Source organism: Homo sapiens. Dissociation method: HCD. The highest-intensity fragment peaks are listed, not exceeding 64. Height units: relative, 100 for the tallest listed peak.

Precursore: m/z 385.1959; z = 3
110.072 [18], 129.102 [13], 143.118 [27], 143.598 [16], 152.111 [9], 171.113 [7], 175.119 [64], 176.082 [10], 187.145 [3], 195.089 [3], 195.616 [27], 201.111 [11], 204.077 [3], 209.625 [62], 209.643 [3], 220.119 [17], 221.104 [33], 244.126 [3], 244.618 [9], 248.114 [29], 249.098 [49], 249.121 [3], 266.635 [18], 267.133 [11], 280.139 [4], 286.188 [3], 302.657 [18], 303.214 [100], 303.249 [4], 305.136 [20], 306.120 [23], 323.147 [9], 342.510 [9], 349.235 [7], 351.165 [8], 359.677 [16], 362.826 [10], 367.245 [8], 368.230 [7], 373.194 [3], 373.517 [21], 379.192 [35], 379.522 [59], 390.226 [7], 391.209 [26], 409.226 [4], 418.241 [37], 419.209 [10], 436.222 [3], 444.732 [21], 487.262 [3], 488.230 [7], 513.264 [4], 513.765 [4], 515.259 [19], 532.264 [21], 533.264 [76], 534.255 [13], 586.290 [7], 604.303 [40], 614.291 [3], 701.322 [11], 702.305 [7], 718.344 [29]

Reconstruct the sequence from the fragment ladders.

From precursor m/z 385.1959 and charge 3+, the neutral mass comes to 1152.566 Da.

y series, C-terminal end first, starting from the mass of water plus a proton (19.018):
y1 175.119: +156.101 = R
y2 303.214: +128.095 = K
y3 418.241: +115.027 = D
y4 533.264: +115.023 = D
y5 604.303: +71.039 = A
y6 718.344: +114.041 = N
MH+ minus the last y ion: 435.23 = a gap (residues unknown)

Combined: {435.23}NADDKR. These steps give only the mass of each gap.

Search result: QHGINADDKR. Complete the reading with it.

Gap 435.23 -> QHGI (435.223)
Its calculated mass is 1152.564 Da, and the precursor gives 1152.566.

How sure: confident
What each peak is:
303.214 → y2+
533.264 → y4+
175.119 → y1+
209.625 → y3++
379.522 → precursor-NH3+++
249.098 → b2-NH3+
604.303 → y5+
418.241 → y3+
379.192 → precursor-H2O+++
718.344 → y6+
248.114 → b2-H2O+
143.118 → GI-CO internal
306.120 → b3-NH3+
444.732 → y8++
532.264 → b5-H2O+
305.136 → b3-H2O+
515.259 → y4-H2O+
266.635 → b5-H2O++
110.072 → immonium H
302.657 → y5++
143.598 → y2-NH3++
359.677 → y6++
701.322 → y6-NH3+
201.111 → y3-NH3++
419.209 → b4-NH3+
323.147 → b3+
152.111 → y2++
342.510 → y9+++
351.165 → y6-NH3++
171.113 → GI internal
586.290 → y5-H2O+
513.765 → y9++ 13C
513.264 → y9++
286.188 → y2-NH3+
195.089 → HG internal